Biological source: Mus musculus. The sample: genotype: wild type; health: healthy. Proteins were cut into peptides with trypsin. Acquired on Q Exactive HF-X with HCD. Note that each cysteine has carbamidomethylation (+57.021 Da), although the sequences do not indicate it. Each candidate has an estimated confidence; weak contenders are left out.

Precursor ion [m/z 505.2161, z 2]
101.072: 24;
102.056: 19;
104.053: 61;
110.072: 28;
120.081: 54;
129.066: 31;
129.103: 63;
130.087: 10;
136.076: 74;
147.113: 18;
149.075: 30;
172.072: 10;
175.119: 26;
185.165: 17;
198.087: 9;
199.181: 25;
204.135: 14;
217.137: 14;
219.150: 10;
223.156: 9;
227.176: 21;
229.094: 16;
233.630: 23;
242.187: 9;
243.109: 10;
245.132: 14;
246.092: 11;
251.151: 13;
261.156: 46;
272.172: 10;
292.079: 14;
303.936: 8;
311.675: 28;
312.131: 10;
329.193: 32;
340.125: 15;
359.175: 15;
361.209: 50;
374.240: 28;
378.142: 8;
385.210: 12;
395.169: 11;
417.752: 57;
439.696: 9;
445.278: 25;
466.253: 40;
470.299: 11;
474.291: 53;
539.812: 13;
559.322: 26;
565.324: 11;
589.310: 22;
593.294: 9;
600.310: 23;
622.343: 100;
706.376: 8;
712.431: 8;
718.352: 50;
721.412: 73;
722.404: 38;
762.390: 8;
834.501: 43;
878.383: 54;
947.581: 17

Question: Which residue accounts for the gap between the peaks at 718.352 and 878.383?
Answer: The residue matching the gap of 160.031 is cysteine (C) with carbamidomethylation, residue mass 160.031.

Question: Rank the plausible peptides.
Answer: MCEDLWR
Reliability: near certain, 99%

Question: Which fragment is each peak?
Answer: 175.119 = y1+; 589.310 = y4+; 718.352 = y5+; 878.383 = y6+; 439.696 = y6++; 292.079 = b2+; 102.056 = Imm-E; 104.053 = Imm-M